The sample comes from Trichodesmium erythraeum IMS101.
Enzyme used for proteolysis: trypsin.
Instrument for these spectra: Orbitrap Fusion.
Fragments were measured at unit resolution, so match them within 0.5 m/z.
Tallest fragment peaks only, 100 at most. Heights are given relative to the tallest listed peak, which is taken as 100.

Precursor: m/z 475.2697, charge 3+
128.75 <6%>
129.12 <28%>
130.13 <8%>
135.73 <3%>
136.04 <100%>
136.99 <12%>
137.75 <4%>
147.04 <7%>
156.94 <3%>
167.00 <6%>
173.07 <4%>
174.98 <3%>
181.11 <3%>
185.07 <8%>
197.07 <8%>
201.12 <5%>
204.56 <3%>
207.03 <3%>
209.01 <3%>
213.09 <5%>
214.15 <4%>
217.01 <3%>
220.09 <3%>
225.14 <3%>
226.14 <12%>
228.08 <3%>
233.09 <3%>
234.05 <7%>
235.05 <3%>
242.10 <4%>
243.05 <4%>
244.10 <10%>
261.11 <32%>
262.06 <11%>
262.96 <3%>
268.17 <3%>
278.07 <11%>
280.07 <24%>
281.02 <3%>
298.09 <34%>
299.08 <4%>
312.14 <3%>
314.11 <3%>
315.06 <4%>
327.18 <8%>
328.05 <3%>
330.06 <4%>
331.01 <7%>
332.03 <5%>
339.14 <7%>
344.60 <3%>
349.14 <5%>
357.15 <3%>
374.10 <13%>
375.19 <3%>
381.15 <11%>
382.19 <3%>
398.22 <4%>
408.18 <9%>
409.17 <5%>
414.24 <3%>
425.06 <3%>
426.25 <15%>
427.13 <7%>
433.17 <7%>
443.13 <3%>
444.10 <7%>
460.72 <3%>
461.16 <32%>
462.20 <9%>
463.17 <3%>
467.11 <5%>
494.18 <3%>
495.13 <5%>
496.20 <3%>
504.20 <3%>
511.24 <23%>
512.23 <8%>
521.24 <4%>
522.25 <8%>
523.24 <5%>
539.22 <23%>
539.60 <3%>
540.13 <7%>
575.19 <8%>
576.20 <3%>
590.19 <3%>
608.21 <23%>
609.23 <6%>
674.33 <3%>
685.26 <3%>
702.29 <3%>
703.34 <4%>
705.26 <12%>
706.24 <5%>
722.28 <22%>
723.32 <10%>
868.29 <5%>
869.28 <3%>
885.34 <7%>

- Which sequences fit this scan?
  - KIPSLYNFSLNK	very strong, 99%

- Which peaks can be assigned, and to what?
  136.04 = Imm-Y, 147.04 = y1+, 242.10 = b2+, 244.10 = y2-NH3+, 261.11 = y2+, 339.14 = b3+, 374.10 = y3+, 375.19 = y3+ M+1, 408.18 = b4-H2O+, 426.25 = b4+, 461.16 = y4+, 462.20 = y4+ M+1, 511.24 = a5+, 521.24 = b5-H2O+, 522.25 = b5-NH3+, 539.22 = b5+, 590.19 = y5-H2O+, 608.21 = y5+, 609.23 = y5+ M+1, 702.29 = b6+, 705.26 = y6-NH3+, 706.24 = y6-NH3+ M+1, 722.28 = y6+, 723.32 = y6+ M+1, 885.34 = y7+

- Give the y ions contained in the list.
  y1, y2, y3, y4, y5, y6 and y7.